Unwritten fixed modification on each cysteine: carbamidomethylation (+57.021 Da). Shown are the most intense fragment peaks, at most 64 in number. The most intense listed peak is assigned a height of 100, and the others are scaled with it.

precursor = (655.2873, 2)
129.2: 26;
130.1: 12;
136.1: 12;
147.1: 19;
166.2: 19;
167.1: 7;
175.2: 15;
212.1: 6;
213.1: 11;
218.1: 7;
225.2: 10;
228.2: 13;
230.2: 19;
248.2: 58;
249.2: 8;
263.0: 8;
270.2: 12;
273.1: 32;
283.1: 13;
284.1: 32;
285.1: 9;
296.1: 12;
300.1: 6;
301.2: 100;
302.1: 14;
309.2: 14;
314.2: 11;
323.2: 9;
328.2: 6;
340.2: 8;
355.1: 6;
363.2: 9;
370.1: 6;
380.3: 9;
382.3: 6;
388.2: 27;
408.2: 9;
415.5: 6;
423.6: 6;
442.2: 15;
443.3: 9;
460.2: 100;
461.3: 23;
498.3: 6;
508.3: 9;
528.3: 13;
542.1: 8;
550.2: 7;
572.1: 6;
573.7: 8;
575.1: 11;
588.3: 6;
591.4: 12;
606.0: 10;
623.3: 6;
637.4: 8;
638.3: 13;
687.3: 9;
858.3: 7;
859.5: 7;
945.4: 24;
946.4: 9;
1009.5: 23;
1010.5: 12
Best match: YHSSLM(ox)DPDTK
Confidence in the match: firm
Molecular formula: C55H84N14O21S
Precursor mass error: -4.3 ppm
Matched intensity: 47%
Bond coverage: 7 of 10
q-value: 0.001
From protein: Actin-related protein 2/3 complex subunit 3 (ARPC3, O15145)
Position in protein: 4-14
Protein's organism: Homo sapiens
Observed mass: 1308.560 Da
Cleavage: one end was not made by the enzyme
Stretches of unproven order: Y1-H2, S4-L5, M6-D7
Fragment assignments:
y_1 147.1
y_2 248.2
y_3 363.2
y_4 460.2
y_9 1009.5
b_2 301.2
b_3 388.2
b_5 588.3
y_2-H2O 230.2
y_4-H2O 442.2
b_2-H2O 283.1
b_3-H2O 370.1
a_2 273.1
y_4 M+1 461.3
y_9 M+1 1010.5

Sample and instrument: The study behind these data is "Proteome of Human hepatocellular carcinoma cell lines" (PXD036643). The sample originates from Homo sapiens. Proteomic profiling of nine commonly used hepatocellular carcinoma cell lines, with each cell line's digest fractionated by high-pH reversed-phase chromatography into six fractions and analysed by data-dependent LC-MS/MS. The aim is a proteome overview of the cell lines and a spectral library for DIA quantification. The runs here are the six fractions of one replicate of the HCCLM3 cell line. Cells lysed in T-PER with sonication, FASP trypsin digestion, high-pH reversed-phase tip fractionation into six fractions; nanoLC C18 80-min gradient on Orbitrap Fusion Lumos, DDA with HCD and ion-trap MS2. Sample details: run type: fraction series; strain: HCCLM3; material: cultured cells; health: hepatocellular carcinoma; medium: DMEM with 10% fetal bovine serum; extract: whole-cell lysate tryptic peptides, high-pH reversed-phase fractionated; fraction: 2. Protease: trypsin. These are HCD spectra. Expect fragment mass errors of up to 0.5 m/z.